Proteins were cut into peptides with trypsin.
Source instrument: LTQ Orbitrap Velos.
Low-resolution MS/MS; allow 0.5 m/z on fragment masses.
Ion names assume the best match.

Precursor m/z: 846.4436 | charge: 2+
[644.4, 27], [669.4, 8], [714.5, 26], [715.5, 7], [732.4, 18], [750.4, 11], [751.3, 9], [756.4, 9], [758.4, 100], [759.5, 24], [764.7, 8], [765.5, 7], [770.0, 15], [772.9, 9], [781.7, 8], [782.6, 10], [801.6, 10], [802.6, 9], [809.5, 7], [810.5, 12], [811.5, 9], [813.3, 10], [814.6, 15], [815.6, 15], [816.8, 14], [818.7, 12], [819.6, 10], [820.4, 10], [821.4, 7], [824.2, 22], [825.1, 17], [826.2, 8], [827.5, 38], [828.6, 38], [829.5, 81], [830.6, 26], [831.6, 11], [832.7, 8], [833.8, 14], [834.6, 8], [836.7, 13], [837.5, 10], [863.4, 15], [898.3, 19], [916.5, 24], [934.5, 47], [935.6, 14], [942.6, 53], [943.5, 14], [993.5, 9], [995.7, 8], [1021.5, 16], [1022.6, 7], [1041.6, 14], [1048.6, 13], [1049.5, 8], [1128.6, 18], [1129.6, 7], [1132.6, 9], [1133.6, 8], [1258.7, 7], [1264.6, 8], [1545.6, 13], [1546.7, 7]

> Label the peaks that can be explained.
mz,ion
644.4,y(6)
758.4,y(7) +N
829.5,y(8) +A
942.6,y(9) +L
1041.6,y(10) +V
1128.6,y(11) +S
750.4,b(7)
863.4,b(8) +L
934.5,b(9) +A
1048.6,b(10) +N
1258.7,b(12) +PI
732.4,b(7)-H2O
916.5,b(9)-H2O
759.5,y(7) isotope
830.6,y(8) isotope
935.6,b(9) isotope
943.5,y(9) isotope
1049.5,b(10) isotope
1129.6,y(11) isotope

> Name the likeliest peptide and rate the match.
DTFSLSVLANPIEASK
Confidence: 0.99

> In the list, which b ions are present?
b7, b8, b9, b10 and b12.

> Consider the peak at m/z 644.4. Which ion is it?
The peak at m/z 644.4 comes from y(6), that is, the last 6 residues (PIEASK), charge 1+.

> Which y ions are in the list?
y6, y7, y8, y9, y10 and y11.

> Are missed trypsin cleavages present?
Count: 0.